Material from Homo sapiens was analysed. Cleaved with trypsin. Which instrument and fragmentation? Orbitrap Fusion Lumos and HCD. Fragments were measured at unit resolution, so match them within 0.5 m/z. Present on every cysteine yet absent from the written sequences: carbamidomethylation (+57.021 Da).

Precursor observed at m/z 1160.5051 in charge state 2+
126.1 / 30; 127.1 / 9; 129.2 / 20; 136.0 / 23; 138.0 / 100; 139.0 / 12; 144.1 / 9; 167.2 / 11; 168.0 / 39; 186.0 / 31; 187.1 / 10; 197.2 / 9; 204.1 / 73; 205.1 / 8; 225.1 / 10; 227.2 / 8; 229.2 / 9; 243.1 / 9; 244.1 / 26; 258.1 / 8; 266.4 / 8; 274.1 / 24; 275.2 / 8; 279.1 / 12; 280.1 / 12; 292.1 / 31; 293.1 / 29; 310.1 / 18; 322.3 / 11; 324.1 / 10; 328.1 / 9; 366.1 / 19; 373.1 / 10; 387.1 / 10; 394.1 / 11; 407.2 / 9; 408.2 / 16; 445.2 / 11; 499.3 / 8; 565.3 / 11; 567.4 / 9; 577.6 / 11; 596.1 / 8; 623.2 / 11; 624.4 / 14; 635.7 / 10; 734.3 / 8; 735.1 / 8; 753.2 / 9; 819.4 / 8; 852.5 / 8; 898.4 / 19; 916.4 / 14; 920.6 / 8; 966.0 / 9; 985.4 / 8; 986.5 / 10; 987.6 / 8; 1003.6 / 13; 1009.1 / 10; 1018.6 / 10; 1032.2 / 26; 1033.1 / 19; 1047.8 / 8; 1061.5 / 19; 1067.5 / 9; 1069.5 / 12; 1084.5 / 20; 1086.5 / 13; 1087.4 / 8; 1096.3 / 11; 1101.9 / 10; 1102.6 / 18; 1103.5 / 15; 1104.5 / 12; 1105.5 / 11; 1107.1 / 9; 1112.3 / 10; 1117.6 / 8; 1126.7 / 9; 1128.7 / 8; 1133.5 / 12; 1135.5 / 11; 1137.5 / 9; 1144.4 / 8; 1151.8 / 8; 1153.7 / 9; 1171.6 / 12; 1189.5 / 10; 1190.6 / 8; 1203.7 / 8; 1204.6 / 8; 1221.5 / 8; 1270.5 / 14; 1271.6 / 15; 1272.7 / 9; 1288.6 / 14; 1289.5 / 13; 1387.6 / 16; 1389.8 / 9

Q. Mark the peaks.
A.
y2+ +QY 310.1
b3+ +SPH 322.3
b5+ +WG 565.3
b7+ +ST 753.2
b8+ +Y 916.4
b9+ +S 1003.6
b10+ +V 1102.6
b11+ +S 1189.5
b12+ +V 1288.6
y2-H2O+ 292.1
b2-H2O+ 167.2
b8-H2O+ 898.4
b9-H2O+ 985.4
b10-H2O+ 1084.5
b11-H2O+ 1171.6
a6+ 624.4
b13+ or y12-NH3+ 1387.6
precursor-H2O++ 1151.8
Imm-Y 136.0
b10+ isotope 1103.5
b11+ isotope 1190.6
b12+ isotope 1289.5

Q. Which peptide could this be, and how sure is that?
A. SPHWGSTYSVSVVETDYDQY
Confidence: 99%

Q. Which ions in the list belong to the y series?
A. y2.